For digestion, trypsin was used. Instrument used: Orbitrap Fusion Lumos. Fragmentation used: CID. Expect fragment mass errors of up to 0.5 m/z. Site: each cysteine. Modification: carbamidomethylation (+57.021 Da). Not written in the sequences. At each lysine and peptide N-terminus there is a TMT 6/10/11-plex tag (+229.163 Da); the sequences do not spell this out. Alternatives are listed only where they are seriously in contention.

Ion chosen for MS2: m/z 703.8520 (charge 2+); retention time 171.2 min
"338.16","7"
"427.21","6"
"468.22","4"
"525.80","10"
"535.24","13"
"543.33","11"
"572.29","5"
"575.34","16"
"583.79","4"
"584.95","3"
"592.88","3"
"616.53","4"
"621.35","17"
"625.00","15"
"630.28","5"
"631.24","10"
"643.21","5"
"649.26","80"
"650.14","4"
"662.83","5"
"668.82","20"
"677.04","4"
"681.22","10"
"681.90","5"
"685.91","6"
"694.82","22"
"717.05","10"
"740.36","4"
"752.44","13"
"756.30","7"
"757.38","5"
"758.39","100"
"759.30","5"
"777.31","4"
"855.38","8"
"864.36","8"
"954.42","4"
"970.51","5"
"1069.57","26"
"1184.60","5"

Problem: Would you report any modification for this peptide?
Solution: None.

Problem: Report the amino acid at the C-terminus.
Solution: F, phenylalanine.

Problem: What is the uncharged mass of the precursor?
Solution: Evaluating 2 × (m/z − 1.00728) gives 1405.689 Da.

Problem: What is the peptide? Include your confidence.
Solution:
1. ELASQPDVDGF: confident

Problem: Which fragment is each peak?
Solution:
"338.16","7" y3
"427.21","6" ?
"468.22","4" ?
"525.80","10" ?
"535.24","13" ?
"543.33","11" b3
"572.29","5" ?
"575.34","16" ?
"583.79","4" ?
"584.95","3" ?
"592.88","3" ?
"616.53","4" ?
"621.35","17" ?
"625.00","15" ?
"630.28","5" b4
"631.24","10" y6-H2O
"643.21","5" ?
"649.26","80" y6
"650.14","4" y6 M+1
"662.83","5" ?
"668.82","20" ?
"677.04","4" ?
"681.22","10" ?
"681.90","5" ?
"685.91","6" ?
"694.82","22" p-H2O(2+)
"717.05","10" ?
"740.36","4" b5-H2O
"752.44","13" ?
"756.30","7" ?
"757.38","5" ?
"758.39","100" b5
"759.30","5" ?
"777.31","4" y7
"855.38","8" b6
"864.36","8" y8
"954.42","4" ?
"970.51","5" b7
"1069.57","26" b8
"1184.60","5" b9

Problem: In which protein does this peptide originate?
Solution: Triosephosphate isomerase (Tpi1, P48500), residues 220 to 230; it is shared, with other genes numbering 3.